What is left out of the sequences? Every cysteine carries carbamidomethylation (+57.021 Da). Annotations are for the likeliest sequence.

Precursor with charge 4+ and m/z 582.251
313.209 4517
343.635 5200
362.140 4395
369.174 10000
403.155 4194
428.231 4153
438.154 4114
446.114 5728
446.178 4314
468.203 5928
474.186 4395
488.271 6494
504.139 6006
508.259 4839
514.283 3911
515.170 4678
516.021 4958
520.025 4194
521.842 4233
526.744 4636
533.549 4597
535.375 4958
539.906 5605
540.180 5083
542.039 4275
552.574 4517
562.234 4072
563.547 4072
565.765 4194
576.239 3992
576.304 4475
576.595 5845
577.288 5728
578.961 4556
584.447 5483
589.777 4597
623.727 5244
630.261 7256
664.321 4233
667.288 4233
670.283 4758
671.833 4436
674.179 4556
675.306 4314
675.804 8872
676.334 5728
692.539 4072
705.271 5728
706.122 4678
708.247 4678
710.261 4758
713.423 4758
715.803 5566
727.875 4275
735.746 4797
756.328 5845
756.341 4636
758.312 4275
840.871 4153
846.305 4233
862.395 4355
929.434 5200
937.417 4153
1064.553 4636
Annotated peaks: none
ID: no reliable match
Precursor neutral mass: 2324.975 Da

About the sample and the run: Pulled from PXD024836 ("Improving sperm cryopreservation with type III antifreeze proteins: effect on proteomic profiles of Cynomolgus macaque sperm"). The sample: organism: Macaca fascicularis; material: sperm. Protein cleavage by trypsin. Instrument: timsTOF Pro.